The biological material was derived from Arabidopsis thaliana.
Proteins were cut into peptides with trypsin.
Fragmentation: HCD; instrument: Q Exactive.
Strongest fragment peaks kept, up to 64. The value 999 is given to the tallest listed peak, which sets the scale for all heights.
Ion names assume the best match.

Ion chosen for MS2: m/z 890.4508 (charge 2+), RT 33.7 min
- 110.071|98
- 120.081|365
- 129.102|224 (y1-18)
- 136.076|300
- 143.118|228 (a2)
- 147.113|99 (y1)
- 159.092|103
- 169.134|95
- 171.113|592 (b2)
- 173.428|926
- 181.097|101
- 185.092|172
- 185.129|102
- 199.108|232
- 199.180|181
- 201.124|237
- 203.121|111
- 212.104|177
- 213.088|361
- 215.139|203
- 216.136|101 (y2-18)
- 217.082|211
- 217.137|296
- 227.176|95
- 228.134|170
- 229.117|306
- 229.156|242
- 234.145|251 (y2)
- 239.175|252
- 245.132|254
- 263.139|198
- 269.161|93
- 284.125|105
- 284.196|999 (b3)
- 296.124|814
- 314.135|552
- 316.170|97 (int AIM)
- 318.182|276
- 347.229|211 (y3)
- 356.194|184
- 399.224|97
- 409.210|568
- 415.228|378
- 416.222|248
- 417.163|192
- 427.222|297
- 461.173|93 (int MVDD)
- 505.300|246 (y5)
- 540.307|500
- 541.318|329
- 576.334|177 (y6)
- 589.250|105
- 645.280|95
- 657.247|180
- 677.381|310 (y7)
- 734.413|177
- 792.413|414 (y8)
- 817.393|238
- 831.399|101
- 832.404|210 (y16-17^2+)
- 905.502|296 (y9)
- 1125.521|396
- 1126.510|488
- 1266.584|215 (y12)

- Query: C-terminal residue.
  Lysine (K).

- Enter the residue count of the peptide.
  17 amino acid residues.

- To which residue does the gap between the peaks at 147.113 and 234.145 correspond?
  The two peaks differ by 87.032; this matches serine (S), residue mass 87.032.

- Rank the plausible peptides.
  * VAIMVDDMIDTAGTISK [high]